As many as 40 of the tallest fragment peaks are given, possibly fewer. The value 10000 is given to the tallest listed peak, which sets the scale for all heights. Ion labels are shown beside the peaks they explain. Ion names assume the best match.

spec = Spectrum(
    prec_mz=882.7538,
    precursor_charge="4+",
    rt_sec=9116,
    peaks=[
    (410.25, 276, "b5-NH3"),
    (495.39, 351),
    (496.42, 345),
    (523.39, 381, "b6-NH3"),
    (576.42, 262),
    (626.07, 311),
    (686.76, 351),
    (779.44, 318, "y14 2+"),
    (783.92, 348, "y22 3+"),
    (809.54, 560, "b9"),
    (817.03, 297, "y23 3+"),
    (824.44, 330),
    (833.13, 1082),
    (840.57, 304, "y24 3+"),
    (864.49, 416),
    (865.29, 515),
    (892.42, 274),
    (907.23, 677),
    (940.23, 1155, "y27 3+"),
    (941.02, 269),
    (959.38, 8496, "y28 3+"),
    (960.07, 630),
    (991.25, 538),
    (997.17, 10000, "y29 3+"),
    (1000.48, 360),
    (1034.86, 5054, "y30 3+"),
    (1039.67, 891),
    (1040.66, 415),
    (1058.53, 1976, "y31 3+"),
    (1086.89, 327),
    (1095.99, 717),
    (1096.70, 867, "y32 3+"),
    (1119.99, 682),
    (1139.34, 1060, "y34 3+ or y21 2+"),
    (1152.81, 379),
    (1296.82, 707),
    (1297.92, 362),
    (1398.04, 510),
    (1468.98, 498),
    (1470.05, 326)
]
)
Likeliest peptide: LGANAILGVSIAVAR(+10.01)AAADLLGQPLYK(+8.01)YLGGFNGK(+8.01)
Conf.: high
Mods: a heavy SILAC label on R15, a heavy SILAC label on K27 and a heavy SILAC label on K35
Calculated mass: 3526.9874 Da
Precursor error: -0.4 ppm
Intensity explained: 71%
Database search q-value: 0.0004
From protein: Enolase (eno, A6QF85)
Residues: 108-142
Neutral mass: 3526.986 Da
Residues whose order the peaks leave open: L1-A3, S10-I11, A14-L21, G22-K35

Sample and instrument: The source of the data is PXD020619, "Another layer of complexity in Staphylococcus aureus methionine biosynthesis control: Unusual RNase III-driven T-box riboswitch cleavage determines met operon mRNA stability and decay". Biological source: Staphylococcus aureus subsp. aureus str. Newman. Proteins were digested with trypsin. MS/MS fragmentation: CID. Expect fragment mass errors of up to 0.5 m/z.